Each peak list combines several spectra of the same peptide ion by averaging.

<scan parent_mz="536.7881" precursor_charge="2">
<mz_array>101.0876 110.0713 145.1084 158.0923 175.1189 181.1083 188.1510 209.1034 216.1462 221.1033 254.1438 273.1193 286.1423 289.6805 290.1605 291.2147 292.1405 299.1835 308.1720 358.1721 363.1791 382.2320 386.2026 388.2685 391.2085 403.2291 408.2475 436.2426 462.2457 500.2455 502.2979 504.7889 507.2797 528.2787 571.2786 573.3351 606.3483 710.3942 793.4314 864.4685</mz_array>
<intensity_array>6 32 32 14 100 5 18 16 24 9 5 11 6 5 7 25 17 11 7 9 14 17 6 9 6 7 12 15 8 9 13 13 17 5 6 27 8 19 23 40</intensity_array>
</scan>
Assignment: [iTRAQ4plex]-AM[Oxidation]HAVIDR
Probability correct: 0.99
Also possible: none found
Chemical formula: C42[13C]3H77N14[15N]O13S
Matched intensity: 72%
Cleavages seen: 6 of 7
Organism: Arabidopsis thaliana
Residues the ladder does not order: I6-D7
Marked peaks: 175.1189: y1 +R; 403.2291: y3 +ID; 502.2979: y4 +V; 573.3351: y5 +A; 710.3942: y6 +H; 216.1462: b1 +[iTRAQ4plex]-A; 363.1791: b2 +M[Oxidation]; 500.2455: b3 +H; 571.2786: b4 +A; 286.1423: b4(2+); 158.0923: y1-NH3; 273.1193: y2-NH3; 386.2026: y3-NH3; 793.4314: y7-CH4SO; 299.1835: b2-CH4SO; 436.2426: b3-CH4SO; 507.2797: b4-CH4SO; 606.3483: b5-CH4SO; 188.1510: a1; 504.7889: precursor-CH4SO(2+); 528.2787: precursor-NH3(2+); 181.1083: int(HA-CO); 209.1034: int(HA); 308.1720: int(HAV); 110.0713: immonium H; 145.1084: whole tag

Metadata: Derived from Arabidopsis thaliana. Method used for fragmentation: HCD.